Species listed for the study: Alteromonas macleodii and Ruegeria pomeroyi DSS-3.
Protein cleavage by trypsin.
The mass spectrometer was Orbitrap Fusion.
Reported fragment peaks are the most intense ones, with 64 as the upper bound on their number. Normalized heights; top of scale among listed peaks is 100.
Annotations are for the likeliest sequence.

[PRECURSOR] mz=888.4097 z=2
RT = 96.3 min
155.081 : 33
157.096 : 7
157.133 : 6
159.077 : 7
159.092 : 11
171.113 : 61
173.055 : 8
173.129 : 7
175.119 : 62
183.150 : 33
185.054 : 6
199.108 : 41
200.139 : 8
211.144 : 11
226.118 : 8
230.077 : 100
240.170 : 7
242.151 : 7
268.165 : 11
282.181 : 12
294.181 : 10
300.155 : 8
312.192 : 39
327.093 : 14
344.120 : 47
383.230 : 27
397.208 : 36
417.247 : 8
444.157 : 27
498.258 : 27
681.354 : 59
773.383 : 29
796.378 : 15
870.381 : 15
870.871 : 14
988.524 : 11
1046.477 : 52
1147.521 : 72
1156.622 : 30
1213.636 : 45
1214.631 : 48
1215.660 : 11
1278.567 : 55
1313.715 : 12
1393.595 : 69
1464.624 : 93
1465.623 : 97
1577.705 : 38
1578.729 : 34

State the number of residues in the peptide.
Residues: 15.

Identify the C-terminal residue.
The residue is arginine (R).

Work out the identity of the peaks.
171.113,a2
175.119,y1
183.150,PI-CO internal
199.108,b2
211.144,PI internal
282.181,PIA internal
294.181,b3-H2O
300.155,IAD internal
312.192,b3
383.230,b4
397.208,PIAD internal
417.247,y3
498.258,b5
681.354,y5
796.378,y6
1046.477,y8
1147.521,y9
1278.567,y10
1393.595,y11
1464.624,y12
1465.623,y12 M+1
1577.705,y13

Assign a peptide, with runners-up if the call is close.
TPIADMTSYDYTLER
How sure: secure
Next best: none close
Probable second peptide in the scan: DGGMTVGPASDQLVGELK [z=2] - b2 173.055, b3 230.077, y9 988.524, y11 1156.622, y12 1213.636